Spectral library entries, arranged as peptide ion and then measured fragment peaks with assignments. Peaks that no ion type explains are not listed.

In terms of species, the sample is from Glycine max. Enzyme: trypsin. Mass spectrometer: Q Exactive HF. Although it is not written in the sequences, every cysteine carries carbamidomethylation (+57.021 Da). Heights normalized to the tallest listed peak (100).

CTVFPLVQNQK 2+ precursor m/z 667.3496
129.102 = 100 y1-H2O
120.081 = 57 Imm-F
343.143 = 55 b3-H2O
147.113 = 46 y1
826.484 = 45 y7
244.074 = 44 b2-H2O
973.535 = 28 y8
262.086 = 28 b2
130.086 = 27 y1-NH3
361.153 = 26 b3
133.043 = 24 a1
258.144 = 21 y2-NH3
101.072 = 19 Imm-Q
234.091 = 17 a2
616.346 = 10 y5
389.213 = 10 y3
517.276 = 8 y4
500.247 = 7 y4-NH3
Chance of being right: 99%

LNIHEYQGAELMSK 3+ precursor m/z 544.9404
129.102 = 100 y1-H2O
234.144 = 53 y2
147.113 = 47 y1
365.185 = 44 y3
607.314 = 43 b5
735.369 = 38 y7
136.076 = 33 Imm-Y
130.086 = 29 y1-NH3
478.272 = 29 b4
304.165 = 24 b5 2+
228.134 = 17 b2
258.108 = 17 internal-GAE
200.139 = 16 a2
590.299 = 15 b5-NH3
678.349 = 13 y6
846.402 = 12 y8-NH3
371.192 = 11 internal-GAEL
380.193 = 11 internal-IHE
1026.490 = 11 b9
Chance of being right: 99%

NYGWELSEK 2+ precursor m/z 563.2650
136.076 = 100 Imm-Y
250.118 = 80 a2
86.097 = 74 Imm-L/I
848.414 = 29 y7
129.102 = 29 y1-H2O
147.113 = 28 y1
84.081 = 26 Imm-K-NH3
363.186 = 25 y3
159.092 = 23 Imm-W
244.108 = 19 internal-GW
476.271 = 16 y4
605.315 = 15 y5
87.056 = 15 a1
130.086 = 15 y1-NH3
278.113 = 15 b2
373.149 = 12 internal-GWE
791.390 = 10 y6
84.045 = 9 Imm-E-H2O
258.144 = 9 y2-H2O
102.055 = 9 Imm-E
261.087 = 8 b2-NH3
276.154 = 7 y2
215.139 = 5 internal-EL-CO
587.303 = 5 y5-H2O
316.129 = 5 internal-WE
201.123 = 5 internal-LS
335.133 = 4 b3
243.133 = 4 internal-EL
173.129 = 3 internal-LS-CO
Chance of being right: 99%